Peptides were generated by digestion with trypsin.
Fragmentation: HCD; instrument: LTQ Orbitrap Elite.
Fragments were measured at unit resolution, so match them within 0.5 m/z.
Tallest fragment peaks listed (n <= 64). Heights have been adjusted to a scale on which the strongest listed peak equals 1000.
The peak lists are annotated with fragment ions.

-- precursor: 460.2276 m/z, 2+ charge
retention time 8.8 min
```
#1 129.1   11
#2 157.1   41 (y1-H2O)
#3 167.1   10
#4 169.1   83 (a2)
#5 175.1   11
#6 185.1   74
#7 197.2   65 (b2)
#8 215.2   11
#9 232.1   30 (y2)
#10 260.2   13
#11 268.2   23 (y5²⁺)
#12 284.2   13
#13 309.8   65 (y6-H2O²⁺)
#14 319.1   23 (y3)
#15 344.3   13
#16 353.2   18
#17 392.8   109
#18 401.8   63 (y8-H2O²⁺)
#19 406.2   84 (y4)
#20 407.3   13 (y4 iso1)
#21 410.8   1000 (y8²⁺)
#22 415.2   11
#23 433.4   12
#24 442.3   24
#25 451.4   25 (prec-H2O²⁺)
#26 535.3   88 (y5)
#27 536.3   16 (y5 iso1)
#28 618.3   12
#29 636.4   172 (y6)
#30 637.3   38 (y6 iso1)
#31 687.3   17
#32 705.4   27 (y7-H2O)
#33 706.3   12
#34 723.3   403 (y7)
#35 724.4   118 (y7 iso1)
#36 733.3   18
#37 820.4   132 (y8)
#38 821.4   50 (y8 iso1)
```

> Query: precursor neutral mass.
It comes to 918.441 Da, via (m/z − 1.00728) × 2.

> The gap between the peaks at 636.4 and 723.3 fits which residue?
Observed difference: 86.9. Matching residue: serine (S). Residue mass: 87.0.

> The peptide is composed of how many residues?
Residues: 9.

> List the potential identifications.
{"VPSTESSGR": "secure, 99%"}

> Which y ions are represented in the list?
y2, y3, y4, y5, y6, y7 and y8.

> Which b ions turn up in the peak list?
b2.

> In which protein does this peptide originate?
Peptide chain release factor 1 (prfA, B8I562, Ruminiclostridium cellulolyticum), residues 186 to 194.

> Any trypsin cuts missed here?
None were missed.